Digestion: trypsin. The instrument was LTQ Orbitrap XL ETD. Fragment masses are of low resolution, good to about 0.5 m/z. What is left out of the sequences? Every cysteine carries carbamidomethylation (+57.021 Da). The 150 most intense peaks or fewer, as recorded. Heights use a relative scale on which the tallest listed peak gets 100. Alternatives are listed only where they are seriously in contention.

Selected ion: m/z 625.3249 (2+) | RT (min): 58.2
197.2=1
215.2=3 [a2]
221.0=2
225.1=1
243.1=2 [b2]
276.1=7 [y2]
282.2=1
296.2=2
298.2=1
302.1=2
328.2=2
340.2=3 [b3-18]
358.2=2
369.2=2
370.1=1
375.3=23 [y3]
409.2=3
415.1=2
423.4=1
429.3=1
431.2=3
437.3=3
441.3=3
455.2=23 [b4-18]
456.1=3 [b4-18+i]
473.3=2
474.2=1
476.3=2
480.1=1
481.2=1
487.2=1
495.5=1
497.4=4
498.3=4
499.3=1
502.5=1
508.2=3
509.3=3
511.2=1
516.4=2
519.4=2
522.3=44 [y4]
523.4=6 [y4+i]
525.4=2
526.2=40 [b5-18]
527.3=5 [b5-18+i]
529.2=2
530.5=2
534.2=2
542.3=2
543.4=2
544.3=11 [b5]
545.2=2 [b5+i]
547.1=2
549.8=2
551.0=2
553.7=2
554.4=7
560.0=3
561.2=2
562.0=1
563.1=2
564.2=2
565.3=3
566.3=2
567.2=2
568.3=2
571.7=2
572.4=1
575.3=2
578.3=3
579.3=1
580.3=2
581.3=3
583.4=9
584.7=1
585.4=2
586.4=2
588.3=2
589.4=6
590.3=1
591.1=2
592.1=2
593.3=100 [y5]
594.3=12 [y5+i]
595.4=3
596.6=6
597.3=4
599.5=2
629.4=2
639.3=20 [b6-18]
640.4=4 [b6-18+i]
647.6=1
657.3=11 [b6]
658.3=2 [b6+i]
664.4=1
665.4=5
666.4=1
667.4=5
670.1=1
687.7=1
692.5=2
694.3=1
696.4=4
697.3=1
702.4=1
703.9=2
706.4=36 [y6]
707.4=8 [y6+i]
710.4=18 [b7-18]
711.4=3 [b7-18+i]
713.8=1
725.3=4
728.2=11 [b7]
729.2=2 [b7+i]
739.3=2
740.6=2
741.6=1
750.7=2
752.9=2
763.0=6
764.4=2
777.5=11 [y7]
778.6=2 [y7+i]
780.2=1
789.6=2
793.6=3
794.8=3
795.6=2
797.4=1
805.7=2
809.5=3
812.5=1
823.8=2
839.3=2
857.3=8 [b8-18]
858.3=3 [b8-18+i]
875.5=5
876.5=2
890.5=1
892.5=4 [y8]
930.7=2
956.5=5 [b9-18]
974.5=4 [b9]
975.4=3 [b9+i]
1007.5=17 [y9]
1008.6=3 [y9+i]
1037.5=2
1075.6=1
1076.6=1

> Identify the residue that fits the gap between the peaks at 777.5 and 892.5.
The distance between the peaks is 115.0, which fits the residue mass of aspartate (D), 115.0.

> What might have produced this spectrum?
EIDDAIAFVTR
Confidence: 0.99